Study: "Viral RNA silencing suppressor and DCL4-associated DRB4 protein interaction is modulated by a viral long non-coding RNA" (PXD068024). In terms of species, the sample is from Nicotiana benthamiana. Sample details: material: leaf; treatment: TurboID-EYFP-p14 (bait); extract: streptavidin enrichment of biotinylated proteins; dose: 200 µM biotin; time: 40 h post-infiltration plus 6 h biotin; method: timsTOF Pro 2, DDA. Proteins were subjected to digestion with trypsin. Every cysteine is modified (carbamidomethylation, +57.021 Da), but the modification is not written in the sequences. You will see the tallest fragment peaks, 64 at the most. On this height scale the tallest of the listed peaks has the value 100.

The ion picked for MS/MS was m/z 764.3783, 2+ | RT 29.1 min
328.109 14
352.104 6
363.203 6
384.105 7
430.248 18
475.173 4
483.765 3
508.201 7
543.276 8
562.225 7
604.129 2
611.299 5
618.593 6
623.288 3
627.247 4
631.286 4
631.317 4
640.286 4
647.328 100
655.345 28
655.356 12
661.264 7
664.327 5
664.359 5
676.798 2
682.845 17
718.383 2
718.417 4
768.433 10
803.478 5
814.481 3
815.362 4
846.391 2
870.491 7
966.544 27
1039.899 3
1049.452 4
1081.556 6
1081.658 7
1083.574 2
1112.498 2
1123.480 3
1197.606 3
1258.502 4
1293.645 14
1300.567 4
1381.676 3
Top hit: YAPDDPTLPQPWK - very high
Modified residues: none
Formula: C72H102N16O21
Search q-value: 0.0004
Order taken from the database: P3-D4, P6-T7, P9-Q10, P11-K13
Fragment assignments:
328.109 14 unassigned
352.104 6 unassigned
363.203 6 unassigned
384.105 7 unassigned
430.248 18 y3
475.173 4 unassigned
483.765 3 y8²⁺
508.201 7 unassigned
543.276 8 unassigned
562.225 7 b5
604.129 2 unassigned
611.299 5 unassigned
618.593 6 unassigned
623.288 3 unassigned
627.247 4 unassigned
631.286 4 unassigned
631.317 4 unassigned
640.286 4 unassigned
647.328 100 y11²⁺
655.345 28 unassigned
655.356 12 y5
661.264 7 unassigned
664.327 5 unassigned
664.359 5 unassigned
676.798 2 unassigned
682.845 17 y12²⁺
718.383 2 unassigned
718.417 4 unassigned
768.433 10 y6
803.478 5 unassigned
814.481 3 unassigned
815.362 4 unassigned
846.391 2 unassigned
870.491 7 unassigned
966.544 27 y8
1039.899 3 unassigned
1049.452 4 unassigned
1081.556 6 y9
1081.658 7 unassigned
1083.574 2 unassigned
1112.498 2 unassigned
1123.480 3 unassigned
1197.606 3 unassigned
1258.502 4 unassigned
1293.645 14 y11
1300.567 4 unassigned
1381.676 3 unassigned